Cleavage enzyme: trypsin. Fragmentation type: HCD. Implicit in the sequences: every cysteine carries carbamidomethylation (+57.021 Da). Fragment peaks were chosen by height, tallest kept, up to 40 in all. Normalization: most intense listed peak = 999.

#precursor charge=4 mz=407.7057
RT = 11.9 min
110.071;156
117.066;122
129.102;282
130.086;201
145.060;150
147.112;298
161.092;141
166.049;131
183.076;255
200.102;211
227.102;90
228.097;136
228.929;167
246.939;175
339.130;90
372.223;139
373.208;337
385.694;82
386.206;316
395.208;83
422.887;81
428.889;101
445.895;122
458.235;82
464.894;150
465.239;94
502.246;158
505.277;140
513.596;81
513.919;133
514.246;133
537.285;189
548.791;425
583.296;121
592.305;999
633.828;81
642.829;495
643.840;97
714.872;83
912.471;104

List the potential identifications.
AQGSTSSTRLHEPEK
Certainty: 99%

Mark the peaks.
y10++: 592.305
y11++: 642.829
y9++: 548.791
y3: 373.208
y1: 147.112
y1-H2O: 129.102
b2-NH3: 183.076
b2: 200.102
y1-NH3: 130.086
y4: 502.246
H immonium: 110.071
internal-GS: 145.060
y8++: 505.277
internal-GS-CO: 117.066
y10-H2O++: 583.296
y11+++: 428.889
internal-EP: 227.102
y10+++: 395.208
y11-H2O++: 633.828

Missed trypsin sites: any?
Yes, 1: after R9.

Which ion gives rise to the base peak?
Identity of m/z 592.305: y10++ - the last 10 residues (SSTRLHEPEK), charge 2+.